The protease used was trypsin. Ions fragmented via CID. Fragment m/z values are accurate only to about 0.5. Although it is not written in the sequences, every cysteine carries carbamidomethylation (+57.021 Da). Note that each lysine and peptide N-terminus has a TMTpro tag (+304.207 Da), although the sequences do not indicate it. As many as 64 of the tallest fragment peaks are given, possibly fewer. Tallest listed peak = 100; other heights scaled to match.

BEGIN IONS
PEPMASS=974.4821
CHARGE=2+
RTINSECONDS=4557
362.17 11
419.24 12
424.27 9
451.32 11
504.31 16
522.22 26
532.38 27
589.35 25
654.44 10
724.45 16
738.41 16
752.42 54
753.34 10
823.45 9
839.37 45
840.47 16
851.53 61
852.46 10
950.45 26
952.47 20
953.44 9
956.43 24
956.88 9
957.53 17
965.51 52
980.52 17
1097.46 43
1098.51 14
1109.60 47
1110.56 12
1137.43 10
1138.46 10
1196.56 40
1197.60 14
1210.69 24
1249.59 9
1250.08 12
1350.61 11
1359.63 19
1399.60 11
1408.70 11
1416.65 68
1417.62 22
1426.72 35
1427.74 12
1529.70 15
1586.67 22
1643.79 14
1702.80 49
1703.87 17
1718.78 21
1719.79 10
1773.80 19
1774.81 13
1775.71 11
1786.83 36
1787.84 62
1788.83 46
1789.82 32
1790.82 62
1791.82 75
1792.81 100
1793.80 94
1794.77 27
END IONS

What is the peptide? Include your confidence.
GGLGYVEETSEFEAR - very high, 99%

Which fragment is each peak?
1416.65 y12 | 851.53 b6 | 752.42 b5 | 965.51 parent-H2O++ | 1702.80 b13 | 1109.60 b8 | 839.37 y7 | 1097.46 y9 | 1196.56 y10 | 1426.72 b11 | 532.38 b3 | 950.45 y8-H2O | 522.22 y4 | 589.35 b4 | 1210.69 b9 | 1417.62 y12 M+1 | 1586.67 y14 | 1773.80 b14 | 1359.63 y11 | 980.52 b7 | 1703.87 b13 M+1 | 738.41 y6 | 504.31 a3 or y4-H2O | 724.45 a5 | 840.47 y7 M+1 | 1529.70 y13 | 1197.60 y10 M+1 | 1098.51 y9 M+1 | 1774.81 b14 M+1 | 419.24 b2 | 1427.74 b11 M+1 | 1110.56 b8 M+1 | 1399.60 y12-NH3 | 362.17 b1 | 1408.70 b11-H2O | 852.46 b6 M+1 | 753.34 b5 M+1 | 823.45 a6

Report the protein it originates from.
Tyrosine-protein kinase BAZ1B (BAZ1B, Q9UIG0), residues 1069 to 1083.

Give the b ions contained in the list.
b1, b2, b3, b4, b5, b6, b7, b8, b9, b11, b13 and b14.